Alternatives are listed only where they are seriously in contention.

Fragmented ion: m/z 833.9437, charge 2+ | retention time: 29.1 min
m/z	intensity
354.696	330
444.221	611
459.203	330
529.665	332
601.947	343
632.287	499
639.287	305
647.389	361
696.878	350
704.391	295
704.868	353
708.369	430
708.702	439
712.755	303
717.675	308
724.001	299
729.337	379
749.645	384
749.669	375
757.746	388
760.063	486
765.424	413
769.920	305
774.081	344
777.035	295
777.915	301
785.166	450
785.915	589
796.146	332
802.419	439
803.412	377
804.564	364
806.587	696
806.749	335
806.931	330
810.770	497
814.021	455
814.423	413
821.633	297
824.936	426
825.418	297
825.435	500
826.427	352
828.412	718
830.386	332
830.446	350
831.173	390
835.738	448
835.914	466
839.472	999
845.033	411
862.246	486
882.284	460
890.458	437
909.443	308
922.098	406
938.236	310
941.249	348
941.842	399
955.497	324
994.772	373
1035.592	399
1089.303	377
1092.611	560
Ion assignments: b(3) 444.221, b(5) 632.287, b(6) 729.337, parent-H2O++ 824.936, parent-NH3++ 825.435, b(7) 828.412, y(8) 839.472, y(10) 1035.592, y(11) 1092.611
First choice: EKWMGPVPPTANARL
Confidence in the match: probable, 90%
Mods: none | Molecular formula: C75H119N21O20S | Calculated mass: 1665.8661 Da | Mass error: +4.0 ppm | Backbone bonds with an ion: 5 of 14 | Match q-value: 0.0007 | Taxon: Mus musculus | Measured neutral mass: 1665.873 Da | Residues whose order the peaks leave open: E1-W3, P8-L15

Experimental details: Derived from Mus musculus. Protease treatment was omitted before the peptides were measured. What were the spectra measured on? timsTOF HT.